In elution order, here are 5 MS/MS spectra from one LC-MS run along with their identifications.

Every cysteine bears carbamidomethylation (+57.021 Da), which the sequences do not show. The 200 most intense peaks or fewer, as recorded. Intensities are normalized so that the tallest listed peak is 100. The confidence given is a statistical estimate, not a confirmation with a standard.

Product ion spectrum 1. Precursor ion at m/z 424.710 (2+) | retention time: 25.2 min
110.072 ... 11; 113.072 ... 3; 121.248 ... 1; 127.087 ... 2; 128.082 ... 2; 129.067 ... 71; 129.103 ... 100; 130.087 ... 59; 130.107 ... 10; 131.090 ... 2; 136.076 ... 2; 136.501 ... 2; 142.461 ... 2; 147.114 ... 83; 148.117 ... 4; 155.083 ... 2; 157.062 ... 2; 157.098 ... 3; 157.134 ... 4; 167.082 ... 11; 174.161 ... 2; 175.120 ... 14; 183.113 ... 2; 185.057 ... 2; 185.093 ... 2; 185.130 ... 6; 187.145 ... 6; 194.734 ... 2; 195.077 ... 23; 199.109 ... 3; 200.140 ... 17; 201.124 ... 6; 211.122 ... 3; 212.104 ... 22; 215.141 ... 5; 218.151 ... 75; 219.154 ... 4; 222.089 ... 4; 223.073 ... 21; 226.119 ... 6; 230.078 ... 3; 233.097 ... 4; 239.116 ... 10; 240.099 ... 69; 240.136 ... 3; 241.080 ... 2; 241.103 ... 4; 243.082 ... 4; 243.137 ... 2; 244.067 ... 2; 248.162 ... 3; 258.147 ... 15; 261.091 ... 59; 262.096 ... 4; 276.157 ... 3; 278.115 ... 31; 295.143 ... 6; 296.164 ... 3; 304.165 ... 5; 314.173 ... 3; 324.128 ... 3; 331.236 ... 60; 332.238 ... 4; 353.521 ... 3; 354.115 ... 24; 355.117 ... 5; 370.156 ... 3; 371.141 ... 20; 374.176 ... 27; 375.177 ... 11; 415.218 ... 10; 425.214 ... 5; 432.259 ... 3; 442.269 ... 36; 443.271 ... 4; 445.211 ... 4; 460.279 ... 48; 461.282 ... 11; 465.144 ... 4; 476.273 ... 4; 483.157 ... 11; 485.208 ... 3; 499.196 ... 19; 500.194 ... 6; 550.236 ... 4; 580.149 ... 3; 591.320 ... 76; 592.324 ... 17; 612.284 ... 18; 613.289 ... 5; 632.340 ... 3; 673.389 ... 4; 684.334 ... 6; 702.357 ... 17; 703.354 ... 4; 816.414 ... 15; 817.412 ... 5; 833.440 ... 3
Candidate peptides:
#1 QQMELAK selected as M+1: 0.90
Elemental formula: C35H62N10O12S | Calculated monoisotopic mass: 846.4269 Da | Species: Homo sapiens
Peak labels:
- y1-H2O, 129.103
- y1-NH3, 130.087
- y1-H2O 13C, 130.107
- y1-NH3 13C, 131.090
- y1, 147.114
- y1 13C, 148.117
- int LA-CO, 157.134
- int LA, 185.130
- y2-H2O, 200.140
- y2-NH3, 201.124
- int EL-CO, 215.141
- y2, 218.151
- y2 13C, 219.154
- int ME-CO, 233.097
- b2-H2O, 239.116
- b2-NH3, 240.099
- b2-NH3 13C, 241.103
- int ME-H2O, 243.082
- int EL, 243.137
- int ME, 261.091
- int ME 13C, 262.096
- y5^2, 296.164
- int ELA, 314.173
- y3, 331.236
- y3 13C, 332.238
- b3-H2O, 370.156
- b3-NH3, 371.141
- int MEL, 374.176
- int MEL 13C, 375.177
- p-H2O^2, 415.218
- y4-H2O, 442.269
- y4-H2O 13C, 443.271
- int MELA, 445.211
- y4, 460.279
- y4 13C, 461.282
- b4-H2O, 499.196
- y5, 591.320
- y5 13C, 592.324
- b5-H2O, 612.284
- b5-H2O 13C, 613.289
- y6-NH3, 702.357
- y6-NH3 13C, 703.354

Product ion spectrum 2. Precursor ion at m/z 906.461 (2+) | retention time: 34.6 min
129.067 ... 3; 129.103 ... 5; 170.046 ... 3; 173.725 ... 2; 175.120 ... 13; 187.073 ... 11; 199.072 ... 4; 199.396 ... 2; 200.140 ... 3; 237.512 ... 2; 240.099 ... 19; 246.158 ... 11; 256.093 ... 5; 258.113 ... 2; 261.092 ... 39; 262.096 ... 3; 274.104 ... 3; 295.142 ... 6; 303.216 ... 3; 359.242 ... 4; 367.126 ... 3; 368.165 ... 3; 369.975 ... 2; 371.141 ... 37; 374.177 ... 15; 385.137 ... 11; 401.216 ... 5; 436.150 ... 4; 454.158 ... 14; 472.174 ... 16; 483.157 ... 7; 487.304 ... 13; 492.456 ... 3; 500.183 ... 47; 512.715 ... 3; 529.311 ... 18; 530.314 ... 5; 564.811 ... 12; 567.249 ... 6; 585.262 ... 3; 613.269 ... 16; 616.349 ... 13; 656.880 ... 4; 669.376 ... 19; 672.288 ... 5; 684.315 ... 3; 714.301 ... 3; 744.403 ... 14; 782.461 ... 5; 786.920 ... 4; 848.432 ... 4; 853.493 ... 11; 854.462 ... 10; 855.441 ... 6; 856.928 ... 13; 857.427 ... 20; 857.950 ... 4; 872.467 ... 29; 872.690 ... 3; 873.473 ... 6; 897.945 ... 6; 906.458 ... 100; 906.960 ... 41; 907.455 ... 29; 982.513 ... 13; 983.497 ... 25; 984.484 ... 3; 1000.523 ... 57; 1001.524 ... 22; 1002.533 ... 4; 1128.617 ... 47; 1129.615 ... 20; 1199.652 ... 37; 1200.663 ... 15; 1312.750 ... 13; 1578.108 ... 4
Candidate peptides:
#1 [Gln->pyro-Glu]-QQMELAKQQQEQIAR: 0.99
Elemental formula: C75H126N24O26S | Calculated monoisotopic mass: 1810.8996 Da | Species: Homo sapiens
Peak labels:
- y1, 175.120
- int AK, 200.140
- b2, 240.099
- y2, 246.158
- int ME, 261.092
- int ME 13C, 262.096
- y3, 359.242
- b3, 371.141
- int MEL, 374.177
- b4-NH3, 483.157
- y4, 487.304
- b4, 500.183
- y9^2, 564.811
- b5, 613.269
- y5, 616.349
- y11^2, 656.880
- b6, 684.315
- y6, 744.403
- y13^2, 786.920
- y7-H2O, 854.462
- y7-NH3, 855.441
- y7, 872.467
- y7 13C, 873.473
- p-NH3^2, 897.945
- p^2, 906.458
- p^2 13C, 906.960
- p^2 13C2, 907.455
- y8-H2O, 982.513
- y8-NH3, 983.497
- y8, 1000.523
- y8 13C, 1001.524
- y8 13C2, 1002.533
- y9, 1128.617
- y9 13C, 1129.615
- y10, 1199.652
- y10 13C, 1200.663
- y11, 1312.750

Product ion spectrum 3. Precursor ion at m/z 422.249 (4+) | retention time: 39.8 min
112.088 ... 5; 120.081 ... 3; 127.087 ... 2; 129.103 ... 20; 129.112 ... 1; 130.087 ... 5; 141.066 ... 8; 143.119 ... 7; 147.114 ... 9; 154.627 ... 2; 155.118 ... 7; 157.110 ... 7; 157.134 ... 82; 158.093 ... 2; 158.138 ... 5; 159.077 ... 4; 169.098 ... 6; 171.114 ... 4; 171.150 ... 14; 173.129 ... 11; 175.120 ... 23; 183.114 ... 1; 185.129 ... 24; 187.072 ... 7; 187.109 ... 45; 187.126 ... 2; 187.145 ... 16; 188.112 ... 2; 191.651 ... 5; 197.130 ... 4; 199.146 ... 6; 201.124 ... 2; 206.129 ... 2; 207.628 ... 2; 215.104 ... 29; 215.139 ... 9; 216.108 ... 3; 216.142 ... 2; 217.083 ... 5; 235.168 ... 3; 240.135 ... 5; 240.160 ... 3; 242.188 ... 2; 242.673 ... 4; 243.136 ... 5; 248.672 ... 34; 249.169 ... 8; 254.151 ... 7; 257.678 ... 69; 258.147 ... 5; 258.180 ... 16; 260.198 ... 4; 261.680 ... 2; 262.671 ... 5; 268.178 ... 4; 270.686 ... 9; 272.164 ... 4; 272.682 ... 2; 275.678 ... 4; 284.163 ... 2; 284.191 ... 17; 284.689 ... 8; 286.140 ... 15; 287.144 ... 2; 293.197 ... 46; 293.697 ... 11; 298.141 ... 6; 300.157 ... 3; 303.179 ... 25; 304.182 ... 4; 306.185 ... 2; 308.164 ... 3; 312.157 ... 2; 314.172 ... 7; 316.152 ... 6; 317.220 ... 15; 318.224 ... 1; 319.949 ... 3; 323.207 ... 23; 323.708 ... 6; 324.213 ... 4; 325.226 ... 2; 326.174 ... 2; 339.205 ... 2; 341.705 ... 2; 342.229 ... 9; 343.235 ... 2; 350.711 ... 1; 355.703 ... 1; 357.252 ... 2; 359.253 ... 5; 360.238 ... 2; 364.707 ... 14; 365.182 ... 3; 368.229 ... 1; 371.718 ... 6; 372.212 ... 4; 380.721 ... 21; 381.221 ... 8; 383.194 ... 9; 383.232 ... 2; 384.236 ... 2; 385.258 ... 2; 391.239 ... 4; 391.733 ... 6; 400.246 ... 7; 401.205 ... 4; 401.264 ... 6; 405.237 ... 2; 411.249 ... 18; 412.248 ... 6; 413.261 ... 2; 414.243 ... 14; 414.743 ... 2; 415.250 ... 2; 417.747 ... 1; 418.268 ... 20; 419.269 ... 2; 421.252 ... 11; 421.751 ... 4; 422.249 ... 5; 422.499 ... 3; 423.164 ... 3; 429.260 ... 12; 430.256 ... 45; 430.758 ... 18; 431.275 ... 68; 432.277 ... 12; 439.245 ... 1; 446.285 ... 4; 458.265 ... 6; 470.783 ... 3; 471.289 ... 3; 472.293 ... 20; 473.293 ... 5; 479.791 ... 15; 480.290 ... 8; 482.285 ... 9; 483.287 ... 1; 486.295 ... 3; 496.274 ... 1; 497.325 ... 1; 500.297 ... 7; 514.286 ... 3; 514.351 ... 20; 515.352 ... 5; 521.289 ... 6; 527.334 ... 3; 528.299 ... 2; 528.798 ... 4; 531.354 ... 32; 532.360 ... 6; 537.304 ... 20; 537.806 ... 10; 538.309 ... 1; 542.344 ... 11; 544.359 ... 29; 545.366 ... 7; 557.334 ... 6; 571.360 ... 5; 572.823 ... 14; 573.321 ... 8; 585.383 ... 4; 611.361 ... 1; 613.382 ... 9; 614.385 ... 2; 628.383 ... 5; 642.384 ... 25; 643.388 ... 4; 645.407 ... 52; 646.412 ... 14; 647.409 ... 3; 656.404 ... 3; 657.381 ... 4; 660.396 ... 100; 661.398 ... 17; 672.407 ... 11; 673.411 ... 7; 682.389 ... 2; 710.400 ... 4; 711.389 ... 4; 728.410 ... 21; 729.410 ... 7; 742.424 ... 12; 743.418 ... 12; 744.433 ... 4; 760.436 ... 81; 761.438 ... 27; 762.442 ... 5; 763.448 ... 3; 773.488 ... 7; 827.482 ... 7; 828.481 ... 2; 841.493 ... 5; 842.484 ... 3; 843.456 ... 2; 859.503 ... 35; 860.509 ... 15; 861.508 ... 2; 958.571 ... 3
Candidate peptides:
#1 RKGSLADVVDTLKQR: 0.99
Elemental formula: C71H128N24O23 | Calculated monoisotopic mass: 1684.9584 Da | Species: Homo sapiens
Peak labels:
- imm R-NH3, 112.088
- a1, 129.112
- y1-H2O, 157.110
- int LA-CO, 157.134
- y1-NH3, 158.093
- int LA-CO 13C, 158.138
- int AD-CO, 159.077
- int VV-CO, 171.150
- int SL-CO, 173.129
- y1, 175.120
- int SL-H2O, 183.114
- int LA, 185.129
- int AD, 187.072
- int DV-CO, 187.109
- int TL-CO, 187.145
- int DV-CO 13C, 188.112
- int TL-H2O, 197.130
- int VV, 199.146
- int SL, 201.124
- b4-H2O^2, 206.129
- y3-NH3^2, 207.628
- int DV, 215.104
- int TL, 215.139
- int DV 13C, 216.108
- int TL 13C, 216.142
- int DT, 217.083
- int GSL-H2O, 240.135
- int LK, 242.188
- y6^3, 254.151
- int GSL, 258.147
- b5-H2O^2, 262.671
- b2-NH3, 268.178
- int SLA, 272.164
- y4^2, 272.682
- int ADV, 286.140
- int ADV 13C, 287.144
- int VDT-H2O, 298.141
- int LAD, 300.157
- y2, 303.179
- y2 13C, 304.182
- int DVV, 314.172
- int VDT, 316.152
- y5^2, 323.207
- y5^2 13C, 323.708
- int TLK-H2O, 325.226
- b3, 342.229
- int TLK, 343.235
- b7-H2O^2, 355.703
- b7^2, 364.707
- y6-H2O^2, 371.718
- y6-NH3^2, 372.212
- y6^2, 380.721
- y6^2 13C, 381.221
- a4, 401.264
- b8-H2O^2, 405.237
- b4-H2O, 411.249
- b4-H2O 13C, 412.248
- y3-H2O, 413.261
- b8^2, 414.243
- b8^2 13C, 414.743
- p-H2O^4, 417.747
- p^4, 422.249
- p^4 13C, 422.499
- b4, 429.260
- y7^2, 430.256
- y7^2 13C, 430.758
- y3, 431.275
- y3 13C, 432.277
- int DTLK, 458.265
- y8-H2O^2, 470.783
- y8-H2O^2 13C, 471.289
- y8^2, 479.791
- y8^2 13C, 480.290
- a5, 514.351
- a5 13C, 515.352
- b10^2, 521.289
- y4-NH3, 527.334
- y9-H2O^2, 528.299
- y9^2, 537.304
- y9^2 13C, 537.806
- y9^2 13C2, 538.309
- b5, 542.344
- y4, 544.359
- y4 13C, 545.366
- y10^2, 572.823
- y10^2 13C, 573.321
- a6, 585.383
- b6, 613.382
- b6 13C, 614.385
- y5-NH3, 628.383
- y5, 645.407
- y5 13C, 646.412
- y5 13C2, 647.409
- b7-H2O, 710.400
- b7-NH3, 711.389
- b7, 728.410
- b7 13C, 729.410
- y6-H2O, 742.424
- y6, 760.436
- y6 13C, 761.438
- y6 13C2, 762.442
- y6 13C3, 763.448
- b8, 827.482
- b8 13C, 828.481
- y7-H2O, 841.493
- y7-NH3, 842.484
- y7, 859.503
- y7 13C, 860.509
- y7 13C2, 861.508
- y8, 958.571

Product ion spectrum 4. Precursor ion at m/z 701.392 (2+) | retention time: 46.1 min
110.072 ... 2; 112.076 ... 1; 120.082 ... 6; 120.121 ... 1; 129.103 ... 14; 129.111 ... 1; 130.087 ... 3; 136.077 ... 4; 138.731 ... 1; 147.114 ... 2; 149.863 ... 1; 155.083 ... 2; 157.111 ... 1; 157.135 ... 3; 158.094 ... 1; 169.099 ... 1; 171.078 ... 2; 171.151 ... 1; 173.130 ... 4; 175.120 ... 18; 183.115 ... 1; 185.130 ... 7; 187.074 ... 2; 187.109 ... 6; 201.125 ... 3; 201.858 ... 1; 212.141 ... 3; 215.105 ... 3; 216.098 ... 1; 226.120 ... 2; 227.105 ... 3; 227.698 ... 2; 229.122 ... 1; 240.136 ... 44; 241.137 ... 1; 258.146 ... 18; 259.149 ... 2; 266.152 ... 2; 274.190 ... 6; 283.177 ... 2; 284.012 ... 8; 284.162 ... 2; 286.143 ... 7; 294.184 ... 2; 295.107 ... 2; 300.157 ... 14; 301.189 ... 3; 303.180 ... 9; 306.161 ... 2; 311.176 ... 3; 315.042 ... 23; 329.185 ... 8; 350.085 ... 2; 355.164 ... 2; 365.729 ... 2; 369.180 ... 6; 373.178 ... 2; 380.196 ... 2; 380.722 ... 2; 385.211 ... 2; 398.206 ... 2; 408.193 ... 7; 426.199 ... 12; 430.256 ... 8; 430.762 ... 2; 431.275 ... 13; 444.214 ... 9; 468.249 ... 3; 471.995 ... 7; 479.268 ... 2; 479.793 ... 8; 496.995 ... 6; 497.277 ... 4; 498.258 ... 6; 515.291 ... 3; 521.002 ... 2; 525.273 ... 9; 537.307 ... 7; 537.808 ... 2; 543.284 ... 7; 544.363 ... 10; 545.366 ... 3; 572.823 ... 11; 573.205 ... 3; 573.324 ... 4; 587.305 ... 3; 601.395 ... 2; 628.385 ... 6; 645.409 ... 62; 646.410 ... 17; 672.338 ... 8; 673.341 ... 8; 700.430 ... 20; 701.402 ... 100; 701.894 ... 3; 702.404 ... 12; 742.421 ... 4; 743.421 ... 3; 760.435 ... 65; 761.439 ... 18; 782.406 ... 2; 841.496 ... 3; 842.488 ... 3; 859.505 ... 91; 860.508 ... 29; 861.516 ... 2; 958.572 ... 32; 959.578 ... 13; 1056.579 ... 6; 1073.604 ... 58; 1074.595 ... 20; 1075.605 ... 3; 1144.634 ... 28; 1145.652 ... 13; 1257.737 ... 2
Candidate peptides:
#1 GSLADVVDTLKQR: 0.99
Elemental formula: C59H104N18O21 | Calculated monoisotopic mass: 1400.7623 Da | Species: Homo sapiens
Peak labels:
- y1-H2O, 157.111
- int LA-CO, 157.135
- y1-NH3, 158.094
- int SL-CO, 173.130
- y1, 175.120
- int SL-H2O, 183.115
- int LA, 185.130
- int AD, 187.074
- int DV-CO, 187.109
- int SL, 201.125
- int DV, 215.105
- b3-H2O, 240.136
- b3-H2O 13C, 241.137
- b3, 258.146
- b3 13C, 259.149
- int ADV, 286.143
- int LAD, 300.157
- a4, 301.189
- y2, 303.180
- b4-H2O, 311.176
- b4, 329.185
- y6^2, 380.722
- int ADVV, 385.211
- b5-H2O, 426.199
- y7^2, 430.256
- y7^2 13C, 430.762
- y3, 431.275
- b5, 444.214
- y8^2, 479.793
- b6-H2O, 525.273
- y9^2, 537.307
- y9^2 13C, 537.808
- b6, 543.284
- y4, 544.363
- y4 13C, 545.366
- y10^2, 572.823
- y10^2 13C, 573.324
- y5-NH3, 628.385
- y5, 645.409
- y5 13C, 646.410
- y6-H2O, 742.421
- y6-H2O 13C, 743.421
- y6, 760.435
- y6 13C, 761.439
- y7-H2O, 841.496
- y7-NH3, 842.488
- y7, 859.505
- y7 13C, 860.508
- y7 13C2, 861.516
- y8, 958.572
- y8 13C, 959.578
- y9-NH3, 1056.579
- y9, 1073.604
- y10, 1144.634
- y11, 1257.737

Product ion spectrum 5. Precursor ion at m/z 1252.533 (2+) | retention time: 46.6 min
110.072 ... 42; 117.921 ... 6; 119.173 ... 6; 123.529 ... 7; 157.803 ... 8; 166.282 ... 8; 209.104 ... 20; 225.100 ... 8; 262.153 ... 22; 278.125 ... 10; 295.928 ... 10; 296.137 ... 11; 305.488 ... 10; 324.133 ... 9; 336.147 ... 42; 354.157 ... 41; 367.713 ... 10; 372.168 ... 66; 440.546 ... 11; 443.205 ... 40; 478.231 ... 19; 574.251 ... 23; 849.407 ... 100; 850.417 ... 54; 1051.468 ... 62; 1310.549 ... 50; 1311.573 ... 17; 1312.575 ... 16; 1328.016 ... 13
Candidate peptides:
#1 FSHAMMDFNLSGDSDGSAGVSESR: 0.90
Elemental formula: C102H154N30O40S2 | Calculated monoisotopic mass: 2503.0380 Da | Species: Homo sapiens
Peak labels:
- imm H, 110.072
- int HA, 209.104
- int SH, 225.100
- y2, 262.153
- int SHA-H2O, 278.125
- int SHA, 296.137
- b3-H2O, 354.157
- b3, 372.168
- b4, 443.205
- y4, 478.231
- b5, 574.251
- y9, 849.407
- y9 13C, 850.417
- y11, 1051.468
- y14, 1310.549

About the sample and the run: Sample source (organism): Homo sapiens. The enzyme used for digestion was trypsin. Fragmentation type: HCD.